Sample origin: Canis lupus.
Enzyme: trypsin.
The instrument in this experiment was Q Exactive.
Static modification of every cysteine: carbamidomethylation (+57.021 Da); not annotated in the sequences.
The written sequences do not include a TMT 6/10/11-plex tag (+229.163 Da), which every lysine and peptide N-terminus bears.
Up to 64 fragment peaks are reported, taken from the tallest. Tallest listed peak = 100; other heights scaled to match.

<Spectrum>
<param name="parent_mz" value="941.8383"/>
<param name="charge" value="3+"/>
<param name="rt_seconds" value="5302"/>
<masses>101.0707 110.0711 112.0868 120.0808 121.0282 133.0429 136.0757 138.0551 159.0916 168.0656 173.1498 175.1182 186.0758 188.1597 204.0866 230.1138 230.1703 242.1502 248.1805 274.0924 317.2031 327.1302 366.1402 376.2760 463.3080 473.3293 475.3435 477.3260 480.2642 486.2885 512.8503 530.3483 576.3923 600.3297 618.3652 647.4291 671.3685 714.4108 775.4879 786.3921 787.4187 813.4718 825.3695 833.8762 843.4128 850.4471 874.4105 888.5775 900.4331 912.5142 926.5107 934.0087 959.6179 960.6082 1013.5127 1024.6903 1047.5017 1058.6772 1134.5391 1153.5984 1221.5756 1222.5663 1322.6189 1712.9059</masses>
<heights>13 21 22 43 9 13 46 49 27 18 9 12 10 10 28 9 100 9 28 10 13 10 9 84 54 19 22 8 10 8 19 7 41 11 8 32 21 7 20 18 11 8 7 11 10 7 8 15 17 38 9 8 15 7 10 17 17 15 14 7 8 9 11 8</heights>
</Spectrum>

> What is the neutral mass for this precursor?
Using (m/z − 1.00728) × 3, the mass is 2822.493 Da.

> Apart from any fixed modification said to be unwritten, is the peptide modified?
Affirmative: deamidation on N5.

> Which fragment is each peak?
376.2760 y1; 463.3080 y2; 576.3923 y3; 647.4291 y4; 775.4879 y5; 888.5775 y6; 959.6179 y7; 1058.6772 y8; 486.2885 b2; 600.3297 b3; 671.3685 b4; 786.3921 b5; 843.4128 b6; 900.4331 b7; 1047.5017 b8; 1134.5391 b9; 1221.5756 b10; 1322.6189 b11; 101.0707 imm. Q; 120.0808 imm. F; 230.1703 intact tag

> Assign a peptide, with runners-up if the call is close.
{"QQNAN[Deamidated]GGFSSTQDTVVALQALSK": 0.99}

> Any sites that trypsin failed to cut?
Count: 0.